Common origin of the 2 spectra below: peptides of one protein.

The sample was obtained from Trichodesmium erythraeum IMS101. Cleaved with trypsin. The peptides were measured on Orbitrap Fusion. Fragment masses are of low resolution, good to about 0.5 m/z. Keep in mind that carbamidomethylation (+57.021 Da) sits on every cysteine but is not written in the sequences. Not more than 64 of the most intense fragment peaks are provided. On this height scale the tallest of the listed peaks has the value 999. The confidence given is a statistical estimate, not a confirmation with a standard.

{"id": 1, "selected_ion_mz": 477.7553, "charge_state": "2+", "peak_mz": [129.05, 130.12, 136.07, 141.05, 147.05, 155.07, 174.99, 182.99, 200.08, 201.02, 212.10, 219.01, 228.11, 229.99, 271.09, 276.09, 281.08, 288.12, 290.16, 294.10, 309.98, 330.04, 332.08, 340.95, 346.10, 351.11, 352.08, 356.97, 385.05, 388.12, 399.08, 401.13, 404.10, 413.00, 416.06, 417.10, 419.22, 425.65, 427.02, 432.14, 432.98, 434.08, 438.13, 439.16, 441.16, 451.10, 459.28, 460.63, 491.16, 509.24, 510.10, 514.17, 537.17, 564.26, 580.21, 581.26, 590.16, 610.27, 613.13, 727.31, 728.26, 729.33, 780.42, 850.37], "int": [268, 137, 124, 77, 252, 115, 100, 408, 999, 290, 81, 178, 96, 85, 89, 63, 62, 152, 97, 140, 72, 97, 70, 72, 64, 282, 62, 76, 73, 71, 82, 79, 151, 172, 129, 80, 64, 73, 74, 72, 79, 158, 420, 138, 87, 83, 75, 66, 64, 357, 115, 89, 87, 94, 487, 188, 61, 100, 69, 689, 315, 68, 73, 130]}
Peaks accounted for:
147.05  y_1
294.10  y_2
351.11  y_3
438.13  y_4
509.24  y_5
580.21  y_6
727.31  y_7
228.11  b_2
129.05  y_1-H2O
276.09  y_2-H2O
491.16  y_5-H2O
356.97  b_3-H2O
200.08  a_2
780.42  a_8
352.08  y_3 M+1
439.16  y_4 M+1
510.10  y_5 M+1
581.26  y_6 M+1
728.26  y_7 M+1
Putative peptide: NLFAASGFK
Estimated probability: 99%

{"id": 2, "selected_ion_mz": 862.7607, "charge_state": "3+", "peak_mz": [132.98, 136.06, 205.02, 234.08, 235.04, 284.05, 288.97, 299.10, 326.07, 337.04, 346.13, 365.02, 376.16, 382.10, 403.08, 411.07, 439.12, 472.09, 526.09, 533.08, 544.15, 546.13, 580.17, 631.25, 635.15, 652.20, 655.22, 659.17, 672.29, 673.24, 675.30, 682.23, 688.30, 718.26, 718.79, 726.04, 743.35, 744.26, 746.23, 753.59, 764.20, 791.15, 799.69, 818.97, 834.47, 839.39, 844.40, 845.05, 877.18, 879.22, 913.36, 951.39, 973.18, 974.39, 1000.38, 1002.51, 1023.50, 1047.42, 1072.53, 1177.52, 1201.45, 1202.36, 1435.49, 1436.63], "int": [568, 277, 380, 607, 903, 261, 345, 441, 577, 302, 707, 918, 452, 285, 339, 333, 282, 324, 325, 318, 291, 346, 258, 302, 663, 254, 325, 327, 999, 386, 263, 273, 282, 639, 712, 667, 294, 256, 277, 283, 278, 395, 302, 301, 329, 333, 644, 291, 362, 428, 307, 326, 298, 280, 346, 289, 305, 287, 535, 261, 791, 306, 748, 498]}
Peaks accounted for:
234.08  y_2
672.29  y_6
743.35  y_7
844.40  y_8
1072.53  y_10
1201.45  y_11
718.79  y_13^2
1047.42  y_19^2
205.02  b_2
365.02  b_3
1177.52  b_21^2
533.08  b_5-NH3
337.04  a_3
673.24  y_6 M+1
1202.36  y_11 M+1
Putative peptide: FGCQGILFDLPHEVETAPNNISK
Estimated probability: 99%

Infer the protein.
Hydroxyneurosporene-O-methyltransferase (Tery_2966, Q110F0).

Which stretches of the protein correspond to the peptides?
FGCQGILFDLPHEVETAPNNISK (194-216), NLFAASGFK (318-326).

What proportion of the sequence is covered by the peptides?
Of the 345 residues in the protein, the peptides cover 32, or 9%.